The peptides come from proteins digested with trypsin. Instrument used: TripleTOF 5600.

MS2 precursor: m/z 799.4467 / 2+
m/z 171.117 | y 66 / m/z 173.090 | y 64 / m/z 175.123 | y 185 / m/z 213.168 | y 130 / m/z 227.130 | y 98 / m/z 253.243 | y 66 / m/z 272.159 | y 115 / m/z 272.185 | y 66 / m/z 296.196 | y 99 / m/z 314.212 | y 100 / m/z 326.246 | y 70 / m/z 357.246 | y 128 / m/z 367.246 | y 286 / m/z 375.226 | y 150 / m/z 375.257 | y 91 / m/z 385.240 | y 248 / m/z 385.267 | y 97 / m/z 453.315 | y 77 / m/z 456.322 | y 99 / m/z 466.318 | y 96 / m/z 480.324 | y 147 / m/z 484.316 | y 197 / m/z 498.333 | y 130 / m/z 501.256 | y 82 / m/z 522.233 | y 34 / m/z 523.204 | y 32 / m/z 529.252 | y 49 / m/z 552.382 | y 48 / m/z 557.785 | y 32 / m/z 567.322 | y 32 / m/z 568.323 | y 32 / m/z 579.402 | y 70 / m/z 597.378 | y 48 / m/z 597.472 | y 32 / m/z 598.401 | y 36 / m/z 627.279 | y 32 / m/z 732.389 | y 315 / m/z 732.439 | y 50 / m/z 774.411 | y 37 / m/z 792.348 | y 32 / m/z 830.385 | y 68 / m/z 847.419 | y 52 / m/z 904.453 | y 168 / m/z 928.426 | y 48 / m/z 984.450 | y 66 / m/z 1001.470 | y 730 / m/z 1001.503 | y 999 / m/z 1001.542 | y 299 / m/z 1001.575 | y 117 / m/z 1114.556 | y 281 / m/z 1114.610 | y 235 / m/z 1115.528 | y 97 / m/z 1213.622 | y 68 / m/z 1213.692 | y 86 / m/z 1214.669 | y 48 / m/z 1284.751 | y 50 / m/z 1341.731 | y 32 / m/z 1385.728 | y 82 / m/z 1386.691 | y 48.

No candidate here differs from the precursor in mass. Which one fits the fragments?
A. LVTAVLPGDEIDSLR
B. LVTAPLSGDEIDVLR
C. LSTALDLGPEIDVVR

Option A, LVTAVLPGDEIDSLR.

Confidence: confident, 99%
Labelled peaks:
int. AV: 171.12
int. TA: 173.09
y1: 175.12
b2: 213.17
int. VTA: 272.16
b3-H2O: 296.20
b3: 314.21
a4: 357.25
b4-H2O: 367.25
y3: 375.23
b4: 385.24
a5: 456.32
b5-H2O: 466.32
b5: 484.32
y9²⁺: 501.26
y10²⁺: 557.79
b6-H2O: 579.40
b6: 597.38
y6: 732.39
y7-NH3: 830.39
y7: 847.42
y8: 904.45
y9-NH3: 984.45
y9: 1001.50
y10: 1114.56
y11: 1213.62
y13: 1385.73